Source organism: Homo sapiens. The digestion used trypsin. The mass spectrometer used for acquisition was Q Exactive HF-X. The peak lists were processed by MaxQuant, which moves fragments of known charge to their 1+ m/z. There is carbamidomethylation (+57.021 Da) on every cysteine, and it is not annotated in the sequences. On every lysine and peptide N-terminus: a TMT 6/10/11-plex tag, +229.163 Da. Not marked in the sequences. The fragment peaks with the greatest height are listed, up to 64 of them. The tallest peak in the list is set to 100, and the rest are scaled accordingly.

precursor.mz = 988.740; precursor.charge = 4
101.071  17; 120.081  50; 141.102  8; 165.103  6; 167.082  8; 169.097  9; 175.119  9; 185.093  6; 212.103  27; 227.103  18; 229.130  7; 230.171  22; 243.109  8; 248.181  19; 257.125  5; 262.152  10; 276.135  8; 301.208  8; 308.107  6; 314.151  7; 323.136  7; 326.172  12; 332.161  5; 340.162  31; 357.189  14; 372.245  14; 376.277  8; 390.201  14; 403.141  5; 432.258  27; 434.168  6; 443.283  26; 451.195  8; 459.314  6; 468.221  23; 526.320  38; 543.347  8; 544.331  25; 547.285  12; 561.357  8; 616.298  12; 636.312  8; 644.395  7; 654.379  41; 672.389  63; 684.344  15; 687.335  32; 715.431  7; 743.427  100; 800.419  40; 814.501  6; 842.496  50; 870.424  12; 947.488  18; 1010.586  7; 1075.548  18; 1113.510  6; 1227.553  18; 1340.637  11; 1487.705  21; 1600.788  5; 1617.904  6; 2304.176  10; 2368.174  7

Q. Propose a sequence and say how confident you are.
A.
1. AAATQAVPAPNQQPEVFCNQIFINNEWHDAVSR, 99%

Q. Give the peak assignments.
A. 175.119 (y1) | 262.152 (y2) | 432.258 (y4) | 547.285 (y5) | 684.344 (y6) | 870.424 (y7) | 1113.510 (y9) | 1227.553 (y10) | 1340.637 (y11) | 1487.705 (y12) | 1600.788 (y13) | 301.208 (b1) | 372.245 (b2) | 443.283 (b3) | 544.331 (b4) | 672.389 (b5) | 743.427 (b6) | 842.496 (b7) | 1010.586 (b9) | 526.320 (b4-H2O) | 654.379 (b5-H2O) | 644.395 (a5) | 715.431 (a6) | 814.501 (a7) | 141.102 (PA-CO internal) | 169.097 (PA internal) | 212.103 (PN internal) | 227.103 (PE internal) | 229.130 (QQ-CO internal) | 243.109 (NQ internal) | 257.125 (QQ internal) | 308.107 (FC internal) | 326.172 (PEV internal) | 340.162 (PNQ internal) | 403.141 (CNQ internal) | 468.221 (PNQQ internal) | 636.312 (PAPNQQ internal) | 101.071 (Q immonium) | 120.081 (F immonium) | 230.171 (cleaved tag)

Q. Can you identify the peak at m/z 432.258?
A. m/z 432.258 represents y4, namely the last 4 residues (AVSR), charge 1+.